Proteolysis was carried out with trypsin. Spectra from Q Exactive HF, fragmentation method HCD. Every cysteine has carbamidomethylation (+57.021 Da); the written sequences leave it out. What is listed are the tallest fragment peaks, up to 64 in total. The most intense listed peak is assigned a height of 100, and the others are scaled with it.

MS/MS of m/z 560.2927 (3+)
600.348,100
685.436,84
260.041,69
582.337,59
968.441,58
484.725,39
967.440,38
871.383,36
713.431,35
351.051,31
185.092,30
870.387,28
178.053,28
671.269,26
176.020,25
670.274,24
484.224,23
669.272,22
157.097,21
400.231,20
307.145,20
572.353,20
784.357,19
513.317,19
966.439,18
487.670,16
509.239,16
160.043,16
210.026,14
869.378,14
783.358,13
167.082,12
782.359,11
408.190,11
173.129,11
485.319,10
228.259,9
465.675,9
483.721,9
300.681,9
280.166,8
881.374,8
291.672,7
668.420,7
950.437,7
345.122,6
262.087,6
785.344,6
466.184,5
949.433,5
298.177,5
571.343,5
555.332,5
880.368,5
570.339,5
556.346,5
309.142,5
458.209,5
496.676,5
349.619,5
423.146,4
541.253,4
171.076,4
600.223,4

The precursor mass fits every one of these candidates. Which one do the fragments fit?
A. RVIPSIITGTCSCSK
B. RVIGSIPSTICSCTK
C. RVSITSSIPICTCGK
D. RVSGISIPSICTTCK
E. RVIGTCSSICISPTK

Result: D, RVSGISIPSICTTCK.

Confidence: confident
Fragment ions: {"280.166": "int(SIP-H2O)", "291.672": "b6-H2O^2", "298.177": "int(SIP)", "300.681": "b6^2", "307.145": "y2", "400.231": "b4", "408.190": "y3", "458.209": "int(PSIC)", "483.721": "y8^2", "485.319": "a5", "509.239": "y4", "513.317": "b5", "572.353": "a6", "582.337": "b6-H2O", "600.348": "b6", "669.272": "y5", "685.436": "a7", "713.431": "b7", "782.359": "y6", "869.378": "y7", "966.439": "y8"}